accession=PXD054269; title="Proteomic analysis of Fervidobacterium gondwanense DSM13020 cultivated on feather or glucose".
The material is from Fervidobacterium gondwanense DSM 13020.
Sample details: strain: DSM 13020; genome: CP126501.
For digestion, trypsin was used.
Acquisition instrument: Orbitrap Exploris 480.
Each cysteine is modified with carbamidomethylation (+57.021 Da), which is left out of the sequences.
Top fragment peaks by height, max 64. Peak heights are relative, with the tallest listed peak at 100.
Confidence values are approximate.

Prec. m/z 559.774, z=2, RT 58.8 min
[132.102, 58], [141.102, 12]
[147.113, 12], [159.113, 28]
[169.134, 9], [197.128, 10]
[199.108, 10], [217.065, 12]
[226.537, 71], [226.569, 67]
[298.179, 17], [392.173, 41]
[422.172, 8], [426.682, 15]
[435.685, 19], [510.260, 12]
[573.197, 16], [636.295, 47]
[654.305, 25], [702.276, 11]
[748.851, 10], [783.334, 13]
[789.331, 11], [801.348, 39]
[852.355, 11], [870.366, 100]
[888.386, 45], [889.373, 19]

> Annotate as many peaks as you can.
132.102 y1 +L, 197.128 b2 +VP, 298.179 b3 +T, 510.260 b5 +PD, 654.305 b7 +GS, 801.348 b8 +M(ox), 888.386 b9 +S, 636.295 b7-H2O, 783.334 b8-H2O, 870.366 b9-H2O, 169.134 a2, 199.108 internal PT

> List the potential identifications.
VPTPDGSM(ox)SVL 95%

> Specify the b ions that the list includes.
b2, b3, b5, b7, b8 and b9.